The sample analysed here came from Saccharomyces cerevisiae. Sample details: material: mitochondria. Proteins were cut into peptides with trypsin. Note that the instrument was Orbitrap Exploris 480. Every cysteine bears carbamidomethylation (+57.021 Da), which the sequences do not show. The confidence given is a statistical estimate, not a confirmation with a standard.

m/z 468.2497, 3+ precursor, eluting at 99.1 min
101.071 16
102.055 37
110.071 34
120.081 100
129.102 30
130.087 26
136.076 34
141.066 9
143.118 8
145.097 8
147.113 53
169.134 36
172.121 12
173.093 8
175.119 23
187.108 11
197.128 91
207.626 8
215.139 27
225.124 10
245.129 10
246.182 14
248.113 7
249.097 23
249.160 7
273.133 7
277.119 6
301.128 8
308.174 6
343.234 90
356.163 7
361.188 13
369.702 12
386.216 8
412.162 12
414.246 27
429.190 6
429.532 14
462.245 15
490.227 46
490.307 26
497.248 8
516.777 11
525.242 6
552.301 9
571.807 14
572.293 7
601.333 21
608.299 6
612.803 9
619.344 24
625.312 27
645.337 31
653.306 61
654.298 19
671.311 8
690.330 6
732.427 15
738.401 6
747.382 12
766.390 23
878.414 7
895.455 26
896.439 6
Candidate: ELQHYIEFPVK (very strong)
Mods: none
Chemical formula: C67H99N15O18
Calculated monoisotopic mass: 1401.7293 Da
Precursor error: -1.4 ppm
Share of listed intensity explained: 68%
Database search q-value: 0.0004
Organism: Saccharomyces cerevisiae
Measured neutral mass: 1401.727 Da
Annotation: 120.081 (immonium F), 197.128 (int(PV)), 343.234 (y3), 653.306 (b5-H2O), 147.113 (y1), 102.055 (a1), 169.134 (int(PV-CO)), 110.071 (immonium H), 136.076 (immonium Y), 129.102 (y1-H2O), 215.139 (a2), 130.087 (y1-NH3), 490.307 (y4), 619.344 (y5), 766.390 (b6-H2O), 601.333 (y5-H2O), 654.298 (b5-NH3), 101.071 (immonium Q), 462.245 (p-H2O 3+), 732.427 (y6), 246.182 (y2), 571.807 (y9-H2O 2+), 172.121 (y3 2+), 516.777 (y8 2+), 245.129 (int(FP)), 225.124 (b2-H2O), 671.311 (b5), 301.128 (int(HY)), 572.293 (y9-NH3 2+), 273.133 (int(HY-CO)), 429.190 (int(QHY)), 277.119 (int(EF))